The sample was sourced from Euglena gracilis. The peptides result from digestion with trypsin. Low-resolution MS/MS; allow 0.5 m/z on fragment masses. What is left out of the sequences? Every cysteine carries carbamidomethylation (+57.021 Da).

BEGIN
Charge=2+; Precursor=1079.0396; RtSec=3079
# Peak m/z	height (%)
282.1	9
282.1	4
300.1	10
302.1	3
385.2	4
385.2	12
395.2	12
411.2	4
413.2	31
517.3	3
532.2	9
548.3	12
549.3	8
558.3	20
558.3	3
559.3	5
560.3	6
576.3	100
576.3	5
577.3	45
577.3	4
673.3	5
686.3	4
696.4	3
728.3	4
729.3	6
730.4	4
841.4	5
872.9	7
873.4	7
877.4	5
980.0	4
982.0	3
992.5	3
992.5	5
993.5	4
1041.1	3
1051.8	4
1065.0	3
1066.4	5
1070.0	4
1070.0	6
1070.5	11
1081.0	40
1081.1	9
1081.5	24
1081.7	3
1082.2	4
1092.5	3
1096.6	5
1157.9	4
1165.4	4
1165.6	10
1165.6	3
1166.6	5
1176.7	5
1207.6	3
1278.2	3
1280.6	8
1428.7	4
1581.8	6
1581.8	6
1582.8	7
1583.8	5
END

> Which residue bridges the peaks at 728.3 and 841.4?
gap=113.1; residue=leucine or isoleucine (L/I); residue mass=113.1

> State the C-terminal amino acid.
Residue: lysine (K).

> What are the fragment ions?
411.2 [y3 +YTK] | 728.3 [y6 +TTD] | 841.4 [y7 +L] | 1165.6 [y10 +PLN] | 1280.6 [y11 +D] | 1581.8 [y14 +PGF] | 872.9 [y15^2+ +Y] | 980.0 [y17^2+ +TI] | 300.1 [b3 +PTT] | 413.2 [b4 +I] | 576.3 [b5 +Y] | 673.3 [b6 +P] | 730.4 [b7 +G] | 877.4 [b8 +F] | 992.5 [b9 +D] | 282.1 [b3-18] | 395.2 [b4-18] | 558.3 [b5-18] | 385.2 [a4] | 548.3 [a5] | 1070.0 [prec-18^2+] | 1582.8 [y14 iso1]

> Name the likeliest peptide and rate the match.
PTTIYPGFDPLNLTTDYTK (99%)

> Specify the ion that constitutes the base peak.
m/z 576.3 is assigned as b5, that is, the first 5 residues (PTTIY), charge 1+.

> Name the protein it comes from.
Light-harvesting complex I LH38 proteins (P08976), residues 105 to 123 (other genes whose proteins hold it: 2).

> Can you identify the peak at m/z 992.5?
Identity of m/z 992.5: b9 - the first 9 residues (PTTIYPGFD), charge 1+.